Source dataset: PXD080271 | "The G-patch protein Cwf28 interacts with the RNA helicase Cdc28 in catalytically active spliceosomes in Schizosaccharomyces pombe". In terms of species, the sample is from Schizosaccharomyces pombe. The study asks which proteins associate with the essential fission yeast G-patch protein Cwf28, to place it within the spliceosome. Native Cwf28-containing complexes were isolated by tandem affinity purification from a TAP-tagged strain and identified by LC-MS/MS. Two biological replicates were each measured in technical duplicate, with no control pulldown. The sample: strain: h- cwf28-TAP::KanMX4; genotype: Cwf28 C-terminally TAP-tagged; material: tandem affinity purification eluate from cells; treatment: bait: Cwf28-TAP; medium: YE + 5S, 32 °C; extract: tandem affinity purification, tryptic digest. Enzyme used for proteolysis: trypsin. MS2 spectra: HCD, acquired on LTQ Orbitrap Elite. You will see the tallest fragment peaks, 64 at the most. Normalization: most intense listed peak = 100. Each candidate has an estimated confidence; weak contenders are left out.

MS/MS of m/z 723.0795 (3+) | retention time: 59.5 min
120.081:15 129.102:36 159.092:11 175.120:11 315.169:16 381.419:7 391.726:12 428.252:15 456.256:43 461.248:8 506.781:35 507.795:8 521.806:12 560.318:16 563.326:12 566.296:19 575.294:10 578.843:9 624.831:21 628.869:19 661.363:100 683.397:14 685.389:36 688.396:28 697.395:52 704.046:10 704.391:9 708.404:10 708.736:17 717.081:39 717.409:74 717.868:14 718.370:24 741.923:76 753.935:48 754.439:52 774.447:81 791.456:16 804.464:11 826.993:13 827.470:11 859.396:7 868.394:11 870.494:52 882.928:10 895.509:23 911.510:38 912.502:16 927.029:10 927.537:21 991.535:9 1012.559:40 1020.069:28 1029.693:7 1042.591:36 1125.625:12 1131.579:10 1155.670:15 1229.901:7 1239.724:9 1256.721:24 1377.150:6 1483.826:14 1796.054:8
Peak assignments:
m/z 120.081: imm(F)
m/z 175.120: y1
m/z 315.169: b3
m/z 391.726: b8²⁺
m/z 428.252: b4
m/z 456.256: y8²⁺
m/z 461.248: y4
m/z 506.781: y9²⁺
m/z 521.806: b10²⁺
m/z 560.318: y5
m/z 563.326: y10²⁺
m/z 628.869: b12²⁺
m/z 661.363: y6
m/z 685.389: b7
m/z 688.396: b13-H2O²⁺
m/z 697.395: b13²⁺
m/z 717.081: parent-H2O³⁺
m/z 717.409: parent-NH3³⁺
m/z 741.923: y13²⁺
m/z 753.935: b14²⁺
m/z 754.439: b14²⁺ 13C
m/z 774.447: y7
m/z 791.456: y14²⁺
m/z 804.464: b15²⁺
m/z 826.993: y15²⁺
m/z 870.494: y16²⁺
m/z 895.509: b9
m/z 911.510: y8
m/z 927.029: y17²⁺
m/z 927.537: y17²⁺ 13C
m/z 1012.559: y9
m/z 1020.069: y19²⁺
m/z 1042.591: b10
m/z 1125.625: y10
m/z 1155.670: b11
m/z 1256.721: b12
Rank 1: KGELSAVPLFITHITVQASR, confident, 99%
PTMs: none; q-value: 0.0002; Source protein: Pre-mRNA-splicing factor prp12 (prp12, Q9UTT2); Position in protein: 970-989; Precursor neutral mass: 2166.217 Da; Order not fixed by the main ion series: G2-E3, Q17-S19